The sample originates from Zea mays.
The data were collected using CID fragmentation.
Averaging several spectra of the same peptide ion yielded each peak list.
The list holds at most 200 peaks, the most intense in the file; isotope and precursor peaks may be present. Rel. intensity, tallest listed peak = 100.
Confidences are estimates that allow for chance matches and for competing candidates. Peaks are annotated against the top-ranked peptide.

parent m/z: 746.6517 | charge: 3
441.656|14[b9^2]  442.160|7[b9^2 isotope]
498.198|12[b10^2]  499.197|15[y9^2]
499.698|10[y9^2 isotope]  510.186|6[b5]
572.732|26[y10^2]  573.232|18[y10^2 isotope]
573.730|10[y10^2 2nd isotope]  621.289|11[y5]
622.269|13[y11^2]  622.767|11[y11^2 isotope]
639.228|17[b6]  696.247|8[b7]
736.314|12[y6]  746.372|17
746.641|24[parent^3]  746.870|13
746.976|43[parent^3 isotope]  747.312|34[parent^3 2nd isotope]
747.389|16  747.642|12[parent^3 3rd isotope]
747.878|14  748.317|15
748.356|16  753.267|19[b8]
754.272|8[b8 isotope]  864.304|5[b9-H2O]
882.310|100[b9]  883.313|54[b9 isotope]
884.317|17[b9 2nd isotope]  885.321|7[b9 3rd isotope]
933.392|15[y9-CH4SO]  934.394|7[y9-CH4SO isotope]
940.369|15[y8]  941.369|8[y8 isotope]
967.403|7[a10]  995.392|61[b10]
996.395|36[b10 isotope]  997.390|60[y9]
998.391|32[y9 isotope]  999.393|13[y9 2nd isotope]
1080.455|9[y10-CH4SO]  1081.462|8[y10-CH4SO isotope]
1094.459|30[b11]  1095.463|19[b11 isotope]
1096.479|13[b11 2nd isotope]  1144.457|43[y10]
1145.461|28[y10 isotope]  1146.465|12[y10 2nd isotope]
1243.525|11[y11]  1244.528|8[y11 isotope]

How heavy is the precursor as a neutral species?
The expression (m/z − 1.00728) × 3 evaluates to 2236.933 Da.

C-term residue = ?
Lysine [K].

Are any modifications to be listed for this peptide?
Yes, this peptide carries oxidation on M15.

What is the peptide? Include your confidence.
HADEGEGGEIVFGGM[+15.9949]DSSHYK
How sure: 0.99

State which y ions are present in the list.
y5, y6, y8, y9, y10 and y11.

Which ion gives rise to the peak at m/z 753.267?
m/z 753.267 is assigned as b8, that is, the first 8 residues (HADEGEGG), charge 1+.

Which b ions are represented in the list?
b5, b6, b7, b8, b9, b10 and b11.

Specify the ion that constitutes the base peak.
The ion at m/z 882.310 is b9, corresponding to the first 9 residues (HADEGEGGE), charge 1+.